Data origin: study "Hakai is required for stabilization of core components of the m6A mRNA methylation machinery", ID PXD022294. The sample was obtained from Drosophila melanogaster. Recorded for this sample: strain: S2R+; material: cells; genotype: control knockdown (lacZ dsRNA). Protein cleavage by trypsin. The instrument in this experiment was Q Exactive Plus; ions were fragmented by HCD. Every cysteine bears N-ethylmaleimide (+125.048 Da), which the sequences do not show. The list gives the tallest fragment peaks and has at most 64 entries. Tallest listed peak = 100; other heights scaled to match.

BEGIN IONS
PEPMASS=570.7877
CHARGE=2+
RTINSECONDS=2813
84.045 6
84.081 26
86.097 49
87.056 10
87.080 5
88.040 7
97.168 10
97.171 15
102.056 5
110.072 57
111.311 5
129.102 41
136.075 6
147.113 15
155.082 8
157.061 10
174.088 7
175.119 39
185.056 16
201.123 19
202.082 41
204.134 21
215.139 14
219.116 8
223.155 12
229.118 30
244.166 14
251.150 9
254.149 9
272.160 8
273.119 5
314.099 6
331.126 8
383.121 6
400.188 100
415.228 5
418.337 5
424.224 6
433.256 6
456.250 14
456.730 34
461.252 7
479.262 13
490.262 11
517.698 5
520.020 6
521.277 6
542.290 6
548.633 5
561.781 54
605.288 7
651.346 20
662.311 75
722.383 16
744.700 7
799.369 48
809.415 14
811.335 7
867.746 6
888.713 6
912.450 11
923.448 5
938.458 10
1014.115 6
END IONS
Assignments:
175.119 → y(1) +R
490.262 → y(4) +ISD
605.288 → y(5) +D
662.311 → y(6) +G
799.369 → y(7) +H
400.188 → y(7)++
912.450 → y(8) +I
456.730 → y(8)++
229.118 → b(2) +EV
479.262 → b(4) +IH
273.119 → y(2)-NH3
461.252 → b(4)-H2O
102.056 → a(1)
201.123 → a(2)
561.781 → prec-H2O++
223.155 → internal IH-CO
251.150 → internal IH
84.045 → Imm-E-H2O
86.097 → Imm-L/I
88.040 → Imm-D
110.072 → Imm-H
Top candidate: EVIHGDISDR
How sure: 0.99
Precursor error: +3.3 ppm
Explained intensity: 56%
Backbone bonds with an ion: 6 of 9
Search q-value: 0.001
Residues whose order the peaks leave open: E1-V2, I7-D9
Apparently also in the isolation window: SNESAGNYIGK/2 at m/z 570.27, with y(1) 147.113, b(2) 202.082, y(2) 204.134, b(3) 331.126, y(6) 651.346, y(7) 722.383, y(8) 809.415, y(9) 938.458